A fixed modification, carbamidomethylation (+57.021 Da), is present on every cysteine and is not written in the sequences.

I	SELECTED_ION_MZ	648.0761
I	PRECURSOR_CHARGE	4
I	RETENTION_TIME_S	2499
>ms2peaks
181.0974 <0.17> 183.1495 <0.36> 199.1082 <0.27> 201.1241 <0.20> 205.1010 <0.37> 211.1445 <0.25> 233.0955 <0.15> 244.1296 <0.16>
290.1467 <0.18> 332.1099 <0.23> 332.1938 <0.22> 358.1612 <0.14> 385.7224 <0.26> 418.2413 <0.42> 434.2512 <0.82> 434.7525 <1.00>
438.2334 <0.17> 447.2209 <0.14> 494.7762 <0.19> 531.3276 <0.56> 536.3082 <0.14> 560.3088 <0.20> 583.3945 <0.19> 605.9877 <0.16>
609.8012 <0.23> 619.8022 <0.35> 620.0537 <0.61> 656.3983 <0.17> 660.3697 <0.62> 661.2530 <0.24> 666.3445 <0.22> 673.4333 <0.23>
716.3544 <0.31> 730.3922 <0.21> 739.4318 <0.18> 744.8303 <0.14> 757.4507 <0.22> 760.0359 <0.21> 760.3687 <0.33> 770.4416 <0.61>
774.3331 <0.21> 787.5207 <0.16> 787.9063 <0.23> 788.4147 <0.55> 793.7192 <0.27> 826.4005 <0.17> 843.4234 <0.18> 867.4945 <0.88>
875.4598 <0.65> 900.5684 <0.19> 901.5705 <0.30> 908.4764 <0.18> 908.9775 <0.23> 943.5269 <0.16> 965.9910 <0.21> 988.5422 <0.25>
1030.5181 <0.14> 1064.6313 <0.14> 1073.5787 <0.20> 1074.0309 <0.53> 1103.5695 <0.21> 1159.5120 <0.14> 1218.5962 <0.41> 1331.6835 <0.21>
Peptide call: LPTMSEDLQDKIDDLSQEIKDR, 99%
Chemical formula: C108H181N29O42S
Theoretical neutral mass: 2588.2640 Da
Bonds covered: 18 of 21
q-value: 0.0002
Observed mass: 2588.275 Da
Annotated peaks:
mz,ion
181.0974,PT-H2O internal
183.1495,a2
199.1082,PT internal
201.1241,LS internal
205.1010,TM-CO internal
211.1445,b2
233.0955,TM internal
244.1296,DK internal
290.1467,y2
332.1099,SED internal
358.1612,EDL internal
418.2413,y3
438.2334,y7++
494.7762,y8++
531.3276,y4
605.9877,y15+++
609.8012,y10++
619.8022,y21++++
620.0537,y21++++ iso1
660.3697,y5
661.2530,PTMSED internal
666.3445,y11++
716.3544,y18+++
730.3922,y12++
760.0359,y19+++
760.3687,y19+++ iso1
774.3331,b7
787.9063,y13++
793.7192,y20+++
843.4234,y14-NH3++
875.4598,y7
908.4764,y15++
908.9775,y15++ iso1
965.9910,y16++
988.5422,y8
1030.5181,y17++
1074.0309,y18++
1103.5695,y9
1218.5962,y10
1331.6835,y11

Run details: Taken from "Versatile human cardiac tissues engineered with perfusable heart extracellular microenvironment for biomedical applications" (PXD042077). The sample was obtained from Sus scrofa domesticus. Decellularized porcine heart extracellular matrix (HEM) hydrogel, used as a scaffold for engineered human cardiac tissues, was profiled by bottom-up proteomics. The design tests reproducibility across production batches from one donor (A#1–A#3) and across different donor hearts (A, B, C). Recorded for this sample: material: decellularized heart extracellular matrix hydrogel. The digestion used trypsin. MS/MS on Q Exactive HF, fragmentation by HCD.